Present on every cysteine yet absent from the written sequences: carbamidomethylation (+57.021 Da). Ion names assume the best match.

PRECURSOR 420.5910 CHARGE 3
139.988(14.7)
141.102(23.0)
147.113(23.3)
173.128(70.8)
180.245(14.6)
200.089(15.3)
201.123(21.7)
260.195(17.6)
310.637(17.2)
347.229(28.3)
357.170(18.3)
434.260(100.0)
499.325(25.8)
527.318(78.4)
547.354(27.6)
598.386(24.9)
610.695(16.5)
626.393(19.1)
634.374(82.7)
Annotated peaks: 147.113 y1+, 173.128 int SL-CO, 201.123 int SL, 260.195 y2+, 347.229 y3+, 434.260 y4+, 499.325 a5+, 527.318 b5+, 547.354 y5+, 626.393 b6+, 634.374 y6+
Ranked matches:
1. KIDIGVSLSSIK: very strong
Formula: C56H102N14O18
Calculated mass: 1258.7497 Da
Backbone bonds with an ion: 7 of 11
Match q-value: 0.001
Order taken from the database: K1-G5

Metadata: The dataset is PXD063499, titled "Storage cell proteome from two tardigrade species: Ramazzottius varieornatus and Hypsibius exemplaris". Organisms in this study: Ramazzottius varieornatus and Hypsibius exemplaris. The sample: material: storage cells; treatment: starved 48 h. Proteins were proteolysed with trypsin. MS/MS on Orbitrap Exploris 480, fragmentation by HCD.